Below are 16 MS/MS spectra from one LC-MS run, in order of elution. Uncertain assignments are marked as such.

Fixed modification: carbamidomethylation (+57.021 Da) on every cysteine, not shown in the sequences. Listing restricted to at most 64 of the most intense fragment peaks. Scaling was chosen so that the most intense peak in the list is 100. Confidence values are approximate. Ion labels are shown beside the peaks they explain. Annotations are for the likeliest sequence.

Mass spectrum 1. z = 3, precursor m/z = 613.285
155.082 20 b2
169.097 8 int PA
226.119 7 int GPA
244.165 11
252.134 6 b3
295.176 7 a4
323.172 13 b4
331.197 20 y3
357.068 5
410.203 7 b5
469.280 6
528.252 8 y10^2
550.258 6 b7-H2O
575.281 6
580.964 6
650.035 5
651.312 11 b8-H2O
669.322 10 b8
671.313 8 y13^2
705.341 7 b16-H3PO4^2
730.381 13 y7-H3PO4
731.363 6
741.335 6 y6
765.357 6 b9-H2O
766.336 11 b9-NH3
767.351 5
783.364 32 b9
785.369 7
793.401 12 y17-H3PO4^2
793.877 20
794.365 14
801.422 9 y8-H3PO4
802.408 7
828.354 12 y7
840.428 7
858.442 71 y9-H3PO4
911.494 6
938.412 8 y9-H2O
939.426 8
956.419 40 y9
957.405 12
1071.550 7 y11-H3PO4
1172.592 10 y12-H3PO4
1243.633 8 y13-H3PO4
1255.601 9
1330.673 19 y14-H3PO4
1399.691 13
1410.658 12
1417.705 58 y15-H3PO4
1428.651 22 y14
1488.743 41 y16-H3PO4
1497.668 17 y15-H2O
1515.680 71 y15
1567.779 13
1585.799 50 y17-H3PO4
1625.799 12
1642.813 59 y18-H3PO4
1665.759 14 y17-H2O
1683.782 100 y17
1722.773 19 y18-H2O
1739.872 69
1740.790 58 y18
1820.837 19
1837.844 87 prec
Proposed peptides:
1) PGPASSATNVGASSRS[Phospho]PSK | 0.80
2) PGPASSATNVGASS[Phospho]RSPSK | 0.10
Too few site-determining ions to place the modification firmly.
Measured neutral mass: 1836.833 Da

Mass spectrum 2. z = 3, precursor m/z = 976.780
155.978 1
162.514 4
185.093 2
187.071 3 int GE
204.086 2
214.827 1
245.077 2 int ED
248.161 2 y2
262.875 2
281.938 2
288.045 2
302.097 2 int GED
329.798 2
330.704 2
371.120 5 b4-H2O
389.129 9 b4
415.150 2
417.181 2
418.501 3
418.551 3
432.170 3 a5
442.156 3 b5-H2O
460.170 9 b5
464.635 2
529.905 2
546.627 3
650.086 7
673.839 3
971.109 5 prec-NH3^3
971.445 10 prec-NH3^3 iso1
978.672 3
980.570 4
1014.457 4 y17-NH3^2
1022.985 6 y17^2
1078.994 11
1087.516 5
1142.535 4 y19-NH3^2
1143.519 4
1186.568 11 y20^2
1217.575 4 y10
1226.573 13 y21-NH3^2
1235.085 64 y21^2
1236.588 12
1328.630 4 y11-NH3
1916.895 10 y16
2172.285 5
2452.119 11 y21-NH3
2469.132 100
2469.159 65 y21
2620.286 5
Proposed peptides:
1) SGEDAPAQQQNAEEQKQQQQAQEETK | 0.90
Cleavages seen: 7 of 25
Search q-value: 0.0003
Measured neutral mass: 2927.318 Da
Residues the ladder does not order: S1-D4, A7-Q9, N11-K16, Q17-E24, T25-K26

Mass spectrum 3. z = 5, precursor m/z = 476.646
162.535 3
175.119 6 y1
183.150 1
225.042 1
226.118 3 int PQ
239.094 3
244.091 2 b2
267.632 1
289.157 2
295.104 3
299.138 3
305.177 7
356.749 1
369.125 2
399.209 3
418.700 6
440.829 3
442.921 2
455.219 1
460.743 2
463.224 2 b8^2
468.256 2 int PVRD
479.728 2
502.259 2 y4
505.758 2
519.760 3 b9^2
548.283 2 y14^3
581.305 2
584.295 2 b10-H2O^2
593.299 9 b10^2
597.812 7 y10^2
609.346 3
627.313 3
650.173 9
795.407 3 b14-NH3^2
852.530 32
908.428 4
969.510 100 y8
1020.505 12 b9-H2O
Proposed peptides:
1) NEKEVHTSLFPQPVRDTPER | 0.90
Cleavages seen: 8 of 19
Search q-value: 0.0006
Measured neutral mass: 2378.194 Da
Residues the ladder does not order: N1-E2, K3-H6, T7-S8, P11-Q12, P13-D16, T17-E19

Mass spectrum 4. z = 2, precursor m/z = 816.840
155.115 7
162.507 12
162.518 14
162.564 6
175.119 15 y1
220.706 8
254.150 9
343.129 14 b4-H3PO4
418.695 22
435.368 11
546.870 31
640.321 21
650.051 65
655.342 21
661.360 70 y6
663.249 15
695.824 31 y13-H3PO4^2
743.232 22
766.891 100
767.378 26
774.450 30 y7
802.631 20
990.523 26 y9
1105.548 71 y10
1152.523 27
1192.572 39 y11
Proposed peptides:
1) SGS[Phospho]ESDSELSQSLAR | 0.75
2) S[Phospho]GSESDSELSQSLAR | 0.20
Too few site-determining ions to place the modification firmly.
Measured neutral mass: 1631.665 Da

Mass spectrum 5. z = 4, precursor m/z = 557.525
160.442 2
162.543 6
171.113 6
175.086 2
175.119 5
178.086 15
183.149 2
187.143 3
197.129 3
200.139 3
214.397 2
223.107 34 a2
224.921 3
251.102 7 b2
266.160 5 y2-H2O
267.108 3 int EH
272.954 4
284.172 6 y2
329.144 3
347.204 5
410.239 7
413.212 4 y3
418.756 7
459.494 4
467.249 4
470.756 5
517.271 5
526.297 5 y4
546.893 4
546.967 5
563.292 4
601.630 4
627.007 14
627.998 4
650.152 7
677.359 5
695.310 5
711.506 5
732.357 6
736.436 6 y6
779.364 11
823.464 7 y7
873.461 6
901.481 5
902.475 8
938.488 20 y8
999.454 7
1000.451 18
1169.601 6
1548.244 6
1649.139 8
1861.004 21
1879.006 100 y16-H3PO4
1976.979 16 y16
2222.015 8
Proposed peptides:
1) YSPERTS[Phospho]FIKDSPLLEHK | 0.60
2) YSPERT[Phospho]SFIKDSPLLEHK | 0.25
Too few site-determining ions to place the modification firmly.
Measured neutral mass: 2226.071 Da

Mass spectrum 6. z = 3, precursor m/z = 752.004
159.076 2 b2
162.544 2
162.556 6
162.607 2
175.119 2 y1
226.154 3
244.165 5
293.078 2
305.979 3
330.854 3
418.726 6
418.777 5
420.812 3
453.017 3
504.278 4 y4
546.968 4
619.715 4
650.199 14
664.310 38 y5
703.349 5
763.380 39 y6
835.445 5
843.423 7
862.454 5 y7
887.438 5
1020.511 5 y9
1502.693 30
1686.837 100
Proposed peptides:
1) ASDS[Phospho]PPKLNEDSAVVCEISR | 0.85
Cleavages seen: 7 of 19
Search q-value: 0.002
Measured neutral mass: 2252.990 Da
Residues the ladder does not order: A1-S2, D3-D11, S12-A13, E17-S19

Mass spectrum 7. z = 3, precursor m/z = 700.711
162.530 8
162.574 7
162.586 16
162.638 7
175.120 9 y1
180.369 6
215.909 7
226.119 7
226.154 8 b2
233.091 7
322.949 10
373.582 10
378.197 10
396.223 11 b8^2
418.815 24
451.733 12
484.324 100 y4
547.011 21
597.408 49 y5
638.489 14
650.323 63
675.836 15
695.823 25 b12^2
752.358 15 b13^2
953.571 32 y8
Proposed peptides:
1) KPKEPGGPLY[Phospho]ENILPLVR | 0.90
Cleavages seen: 7 of 17
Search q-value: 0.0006
Measured neutral mass: 2099.111 Da
Residues the ladder does not order: K1-P2, K3-P8, L9-Y10, E11-N12, P15-V17

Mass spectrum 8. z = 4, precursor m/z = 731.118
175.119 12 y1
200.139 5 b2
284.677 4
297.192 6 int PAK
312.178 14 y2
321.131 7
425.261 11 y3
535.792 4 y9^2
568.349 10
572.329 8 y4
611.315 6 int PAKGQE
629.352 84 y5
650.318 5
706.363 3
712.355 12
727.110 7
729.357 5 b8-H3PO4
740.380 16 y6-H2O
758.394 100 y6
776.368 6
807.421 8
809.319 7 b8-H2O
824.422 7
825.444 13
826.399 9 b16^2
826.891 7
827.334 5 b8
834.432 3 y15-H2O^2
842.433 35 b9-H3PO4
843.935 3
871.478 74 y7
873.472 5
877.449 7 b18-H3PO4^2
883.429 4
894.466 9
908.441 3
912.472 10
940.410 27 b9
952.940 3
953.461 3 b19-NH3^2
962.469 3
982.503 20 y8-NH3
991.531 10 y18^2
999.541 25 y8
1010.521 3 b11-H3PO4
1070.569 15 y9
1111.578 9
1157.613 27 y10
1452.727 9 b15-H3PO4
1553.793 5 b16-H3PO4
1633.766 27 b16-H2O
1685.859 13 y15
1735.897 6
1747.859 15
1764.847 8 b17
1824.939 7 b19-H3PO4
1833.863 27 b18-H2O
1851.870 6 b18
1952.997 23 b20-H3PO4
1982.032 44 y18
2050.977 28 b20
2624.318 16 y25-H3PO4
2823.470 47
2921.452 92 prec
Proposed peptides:
1) AKGS[Phospho]QSSTLPAKGQETLSAQLEGFLHR | 0.45
2) AKGSQS[Phospho]STLPAKGQETLSAQLEGFLHR | 0.35
3) AKGSQSS[Phospho]TLPAKGQETLSAQLEGFLHR | 0.15
Too few site-determining ions to place the modification firmly.
Measured neutral mass: 2920.443 Da

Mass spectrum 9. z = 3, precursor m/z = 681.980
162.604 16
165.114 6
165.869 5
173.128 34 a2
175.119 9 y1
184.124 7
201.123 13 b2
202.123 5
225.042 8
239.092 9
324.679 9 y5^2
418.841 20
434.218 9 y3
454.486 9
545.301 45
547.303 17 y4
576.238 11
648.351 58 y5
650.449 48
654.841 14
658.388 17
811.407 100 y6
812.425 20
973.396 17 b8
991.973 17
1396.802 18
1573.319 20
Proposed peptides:
1) SLS[Phospho]FTKDNPYYTLQMR | 0.60
2) SLSFT[Phospho]KDNPYYTLQMR | 0.25
Too few site-determining ions to place the modification firmly.
Measured neutral mass: 2042.918 Da

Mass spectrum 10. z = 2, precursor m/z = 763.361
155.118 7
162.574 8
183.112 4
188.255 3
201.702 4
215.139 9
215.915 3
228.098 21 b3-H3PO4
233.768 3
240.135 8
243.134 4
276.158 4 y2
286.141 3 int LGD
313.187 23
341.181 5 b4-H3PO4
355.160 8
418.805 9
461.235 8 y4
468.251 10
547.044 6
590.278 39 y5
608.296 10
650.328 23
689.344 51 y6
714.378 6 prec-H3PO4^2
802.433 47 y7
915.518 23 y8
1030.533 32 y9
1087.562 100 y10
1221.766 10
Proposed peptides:
1) SAS[Phospho]LGDLLVENAEK | 0.60
2) S[Phospho]ASLGDLLVENAEK | 0.40
Too few site-determining ions to place the modification firmly.
Measured neutral mass: 1524.707 Da

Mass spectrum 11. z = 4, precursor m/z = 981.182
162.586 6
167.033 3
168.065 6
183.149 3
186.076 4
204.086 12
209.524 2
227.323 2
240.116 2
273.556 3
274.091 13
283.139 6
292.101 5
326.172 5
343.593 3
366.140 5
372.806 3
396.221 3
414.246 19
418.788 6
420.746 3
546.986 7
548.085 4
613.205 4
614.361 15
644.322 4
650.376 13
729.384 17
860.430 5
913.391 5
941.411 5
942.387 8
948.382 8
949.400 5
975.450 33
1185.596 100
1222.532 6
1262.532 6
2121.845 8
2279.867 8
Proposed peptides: no reliable match
Measured neutral mass: 3920.699 Da

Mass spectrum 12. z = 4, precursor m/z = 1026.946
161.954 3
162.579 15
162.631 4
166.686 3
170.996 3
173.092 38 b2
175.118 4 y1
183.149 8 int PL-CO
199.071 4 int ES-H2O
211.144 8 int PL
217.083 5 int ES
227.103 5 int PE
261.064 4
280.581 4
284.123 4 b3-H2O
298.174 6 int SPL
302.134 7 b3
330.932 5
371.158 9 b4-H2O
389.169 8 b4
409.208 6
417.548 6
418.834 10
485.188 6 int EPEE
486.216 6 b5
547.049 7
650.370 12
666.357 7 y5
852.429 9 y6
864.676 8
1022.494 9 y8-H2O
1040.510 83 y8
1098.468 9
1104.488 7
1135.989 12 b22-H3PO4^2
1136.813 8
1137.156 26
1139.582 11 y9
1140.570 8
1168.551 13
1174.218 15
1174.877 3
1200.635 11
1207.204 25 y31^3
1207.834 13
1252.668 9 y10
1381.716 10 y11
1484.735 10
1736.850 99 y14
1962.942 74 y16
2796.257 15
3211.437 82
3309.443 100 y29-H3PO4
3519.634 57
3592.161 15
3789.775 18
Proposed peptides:
1) TAESPLVSS[Phospho]GEADHENLASS[Phospho]PEPEEELVSTWESFKR | 0.40
2) TAESPLVS[Phospho]SGEADHENLASS[Phospho]PEPEEELVSTWESFKR | 0.20
3) TAESPLVSSGEADHENLAS[Phospho]S[Phospho]PEPEEELVSTWESFKR | 0.10
4) TAESPLVSS[Phospho]GEADHENLAS[Phospho]SPEPEEELVSTWESFKR | 0.05
Too few site-determining ions to place the modification firmly.
Measured neutral mass: 4103.755 Da

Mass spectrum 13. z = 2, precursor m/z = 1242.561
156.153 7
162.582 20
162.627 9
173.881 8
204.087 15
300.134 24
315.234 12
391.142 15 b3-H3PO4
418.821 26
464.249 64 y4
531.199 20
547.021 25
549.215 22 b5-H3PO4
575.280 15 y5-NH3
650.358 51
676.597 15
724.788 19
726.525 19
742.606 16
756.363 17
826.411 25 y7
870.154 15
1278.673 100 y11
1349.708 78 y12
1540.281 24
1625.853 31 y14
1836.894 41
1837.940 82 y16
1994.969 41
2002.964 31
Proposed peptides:
1) T[Phospho]FCGTPDYIAPEIIAYQPYGK | 0.70
2) TFCGT[Phospho]PDYIAPEIIAYQPYGK | 0.20
Too few site-determining ions to place the modification firmly.
Measured neutral mass: 2483.107 Da

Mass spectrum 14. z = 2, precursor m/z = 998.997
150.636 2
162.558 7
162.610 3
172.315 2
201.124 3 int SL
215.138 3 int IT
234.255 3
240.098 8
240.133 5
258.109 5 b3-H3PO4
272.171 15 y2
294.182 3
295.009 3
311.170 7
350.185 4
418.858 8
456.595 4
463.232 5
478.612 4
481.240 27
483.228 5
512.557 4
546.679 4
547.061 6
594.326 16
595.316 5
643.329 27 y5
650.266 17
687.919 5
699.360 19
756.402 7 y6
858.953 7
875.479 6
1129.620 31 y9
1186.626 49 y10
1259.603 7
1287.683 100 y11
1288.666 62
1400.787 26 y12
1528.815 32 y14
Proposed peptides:
1) TS[Phospho]SLGAITGPYLIGQWPR | 0.35
2) TSS[Phospho]LGAITGPYLIGQWPR | 0.35
3) T[Phospho]SSLGAITGPYLIGQWPR | 0.30
Too few site-determining ions to place the modification firmly.
Measured neutral mass: 1995.979 Da

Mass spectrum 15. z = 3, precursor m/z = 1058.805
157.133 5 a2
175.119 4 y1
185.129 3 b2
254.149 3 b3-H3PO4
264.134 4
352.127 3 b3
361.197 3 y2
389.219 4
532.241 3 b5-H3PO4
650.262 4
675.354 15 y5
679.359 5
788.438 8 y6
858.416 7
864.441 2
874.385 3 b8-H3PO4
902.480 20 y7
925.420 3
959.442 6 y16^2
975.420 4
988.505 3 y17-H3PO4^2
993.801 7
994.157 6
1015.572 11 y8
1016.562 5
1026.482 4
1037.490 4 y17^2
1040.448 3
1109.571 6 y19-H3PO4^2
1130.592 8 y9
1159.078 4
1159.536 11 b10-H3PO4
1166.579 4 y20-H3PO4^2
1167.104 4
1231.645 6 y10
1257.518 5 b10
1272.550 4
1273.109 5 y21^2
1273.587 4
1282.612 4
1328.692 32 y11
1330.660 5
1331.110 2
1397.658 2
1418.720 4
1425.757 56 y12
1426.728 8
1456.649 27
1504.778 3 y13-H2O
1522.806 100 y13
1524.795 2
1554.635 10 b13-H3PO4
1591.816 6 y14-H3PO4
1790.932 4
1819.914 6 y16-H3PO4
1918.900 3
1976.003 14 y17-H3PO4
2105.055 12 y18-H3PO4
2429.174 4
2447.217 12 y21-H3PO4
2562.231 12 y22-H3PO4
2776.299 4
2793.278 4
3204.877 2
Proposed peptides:
1) ALS[Phospho]YDDNLERPMS[Phospho]PPPTDINISNLWR | 0.99
Cleavages seen: 16 of 25
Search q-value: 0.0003
Measured neutral mass: 3173.393 Da
Residues the ladder does not order: A1-L2, Y4-D5, D6-E9, P11-S13, S22-L24

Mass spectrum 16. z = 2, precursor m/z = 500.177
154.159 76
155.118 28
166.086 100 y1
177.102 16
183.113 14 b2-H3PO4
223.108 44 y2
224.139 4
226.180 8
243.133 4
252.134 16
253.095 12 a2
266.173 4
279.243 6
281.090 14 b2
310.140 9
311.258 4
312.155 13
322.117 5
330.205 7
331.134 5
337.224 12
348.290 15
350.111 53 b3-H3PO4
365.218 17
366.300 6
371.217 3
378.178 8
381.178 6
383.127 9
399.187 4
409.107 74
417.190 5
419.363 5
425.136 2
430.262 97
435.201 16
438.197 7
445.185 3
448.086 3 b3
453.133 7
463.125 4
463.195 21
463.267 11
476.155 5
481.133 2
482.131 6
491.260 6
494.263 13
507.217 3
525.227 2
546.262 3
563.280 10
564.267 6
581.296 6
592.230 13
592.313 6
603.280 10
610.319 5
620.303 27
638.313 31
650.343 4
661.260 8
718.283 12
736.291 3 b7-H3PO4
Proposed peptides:
1) S[Phospho]LS[Phospho]VETGF | 0.95
Cleavages seen: 4 of 7
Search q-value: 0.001
Measured neutral mass: 998.339 Da
Residues the ladder does not order: S1-L2, V4-T6

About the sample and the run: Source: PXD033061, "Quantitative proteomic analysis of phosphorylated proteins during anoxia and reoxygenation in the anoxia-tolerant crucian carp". Sample from Carassius carassius. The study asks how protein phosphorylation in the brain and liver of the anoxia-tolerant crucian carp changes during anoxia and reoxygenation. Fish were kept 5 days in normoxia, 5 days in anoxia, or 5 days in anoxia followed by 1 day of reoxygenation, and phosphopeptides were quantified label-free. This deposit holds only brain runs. Brain tissue lysed, acetone-precipitated, reduced, alkylated and trypsin-digested; phosphopeptides enriched on TiO2; nano-LC C18 50 cm, 180 min gradient; Q Exactive data-dependent top-10 HCD, label-free quantitation. Proteolytic enzyme: trypsin. Instrument of acquisition: Q Exactive.